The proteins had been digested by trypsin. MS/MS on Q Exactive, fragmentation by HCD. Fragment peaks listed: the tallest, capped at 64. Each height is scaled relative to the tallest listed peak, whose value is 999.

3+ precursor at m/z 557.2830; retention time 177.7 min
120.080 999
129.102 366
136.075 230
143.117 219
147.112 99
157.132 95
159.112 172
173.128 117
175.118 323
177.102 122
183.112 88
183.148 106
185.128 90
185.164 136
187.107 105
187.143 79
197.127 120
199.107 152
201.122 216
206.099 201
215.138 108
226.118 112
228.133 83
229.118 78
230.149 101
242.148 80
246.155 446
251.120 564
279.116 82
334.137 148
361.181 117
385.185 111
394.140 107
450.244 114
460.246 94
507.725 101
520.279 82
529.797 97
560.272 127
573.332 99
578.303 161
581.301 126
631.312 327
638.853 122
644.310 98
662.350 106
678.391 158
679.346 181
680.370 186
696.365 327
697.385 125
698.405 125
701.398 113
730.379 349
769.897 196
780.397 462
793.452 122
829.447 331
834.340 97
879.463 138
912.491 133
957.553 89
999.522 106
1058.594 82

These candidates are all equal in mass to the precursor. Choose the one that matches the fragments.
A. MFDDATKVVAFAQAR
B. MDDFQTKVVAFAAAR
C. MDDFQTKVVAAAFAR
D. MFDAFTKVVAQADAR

MFDAFTKVVAQADAR, option D.

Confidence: 99%
Assignments:
- 120.08: imm. F
- 251.12: a2
- 246.16: y2
- 730.38: y7
- 829.45: y8
- 696.37: y13++
- 631.31: y6
- 175.12: y1
- 769.90: y14++
- 334.14: FDA internal
- 560.27: y5
- 638.85: y12++
- 361.18: y3
- 394.14: b3
- 230.15: TK internal
- 529.80: y10++
- 957.55: y9
- 279.12: b2
- 1058.59: y10